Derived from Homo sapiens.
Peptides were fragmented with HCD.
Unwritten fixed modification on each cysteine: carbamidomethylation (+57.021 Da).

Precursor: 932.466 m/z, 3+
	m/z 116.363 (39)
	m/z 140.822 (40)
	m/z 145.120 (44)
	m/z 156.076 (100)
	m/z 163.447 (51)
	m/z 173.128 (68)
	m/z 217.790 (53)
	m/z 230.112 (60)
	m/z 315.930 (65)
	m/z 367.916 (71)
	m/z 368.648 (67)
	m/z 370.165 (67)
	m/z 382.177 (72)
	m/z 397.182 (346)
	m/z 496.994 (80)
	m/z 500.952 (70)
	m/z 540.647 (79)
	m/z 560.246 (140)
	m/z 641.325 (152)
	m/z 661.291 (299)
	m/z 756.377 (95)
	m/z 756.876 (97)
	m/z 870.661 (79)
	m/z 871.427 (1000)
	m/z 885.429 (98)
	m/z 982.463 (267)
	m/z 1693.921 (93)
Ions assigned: 156.08 -> y1 +H, 397.18 -> y4 +GPS, 560.25 -> y5 +Y, 661.29 -> y6 +T, 871.43 -> y8 +PI, 756.38 -> y14^2+, 885.43 -> b9, 982.46 -> y9-NH3, 173.13 -> a2, 641.33 -> int(PSSQLQ), 756.88 -> y14^2+ M+1
Ranking:
#1 SLSSPVADQITGQPSSQLQPITYGPSH [90%]
Mods: none; Formula: C121H191N33O43; Protein's organism: Homo sapiens; Observed mass: 2794.376 Da